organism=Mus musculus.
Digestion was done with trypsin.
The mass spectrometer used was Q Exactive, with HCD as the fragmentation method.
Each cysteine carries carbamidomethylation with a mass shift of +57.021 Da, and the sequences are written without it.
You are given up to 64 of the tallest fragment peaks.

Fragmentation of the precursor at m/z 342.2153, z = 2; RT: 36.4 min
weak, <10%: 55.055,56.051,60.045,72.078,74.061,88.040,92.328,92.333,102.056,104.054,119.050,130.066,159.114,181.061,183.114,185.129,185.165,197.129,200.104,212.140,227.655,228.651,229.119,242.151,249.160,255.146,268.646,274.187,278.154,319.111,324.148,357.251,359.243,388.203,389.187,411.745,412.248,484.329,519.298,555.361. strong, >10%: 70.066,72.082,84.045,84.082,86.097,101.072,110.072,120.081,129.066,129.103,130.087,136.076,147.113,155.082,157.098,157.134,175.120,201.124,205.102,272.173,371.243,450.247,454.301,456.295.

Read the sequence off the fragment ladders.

Precursor m/z = 342.2153, charge = 2+, neutral mass = 682.416 Da.

From a start of water plus a proton (19.018), the y ions read from the C-terminal end:
y1 175.120: +156.102 = R
y2 272.173: +97.053 = P
y3 371.243: +99.070 = V
y4 484.329: +113.086 = L/I
y5 555.361: +71.032 = A
From the final y ion to the whole peptide (MH+): 128.06 = possibly Q, or A + G

b ladder as read from the N-terminus, with a proton (1.007) as the base:
b 129.066: +128.059 = possibly Q, or A + G
b 200.104: +71.038 = A
b 412.248: +212.144 = possibly L/I + V
Subtracting water and the last b ion from MH+: 253.16 = possibly P + R

These steps get as far as [gap 128.059]ALVPR, leaving the gaps open. Leu and Ile weigh the same, so both are written L.

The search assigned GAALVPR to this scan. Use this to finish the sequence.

Gap 128.059 -> GA (128.059)
Total: 682.413 Da calculated, 682.416 Da from the precursor.

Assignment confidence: highly likely
Assignments: 70.07: P immonium | 72.08: V immonium | 86.10: L/I immonium | 101.07: a2 | 129.07: b2 | 175.12: y1 | 200.10: b3 | 255.15: y2-NH3 | 272.17: y2 | 371.24: y3 | 412.25: b5 | 484.33: y4 | 555.36: y5